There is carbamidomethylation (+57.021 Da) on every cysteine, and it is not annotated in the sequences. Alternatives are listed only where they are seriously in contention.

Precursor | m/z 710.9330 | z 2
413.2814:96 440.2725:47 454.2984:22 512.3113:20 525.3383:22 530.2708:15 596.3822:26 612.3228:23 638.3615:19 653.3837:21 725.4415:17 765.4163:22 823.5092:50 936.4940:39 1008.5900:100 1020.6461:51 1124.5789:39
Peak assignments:
y_4: 413.2814
b_5: 454.2984
b_6: 525.3383
b_7: 596.3822
b_10: 823.5092
b_12: 1008.5900
Top hit: VAILGAAGGIGQPLAL (confidence 0.90)
Chemical formula: C65H113N17O18
Calculated mass: 1419.8449 Da
Precursor mass error: +4.6 ppm
Matched intensity: 50%
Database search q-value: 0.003
Observed mass: 1419.851 Da
Order not shown by the fragments: V1-G5, G8-I10, G11-Q12, P13-L16

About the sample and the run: The sample material stems from Arabidopsis thaliana. Conditions of this sample: strain: Col-0; time: 2.5 weeks growth; medium: soil, 16 hour photoperiod. Digestion: trypsin. Mass spectrometer: Q Exactive.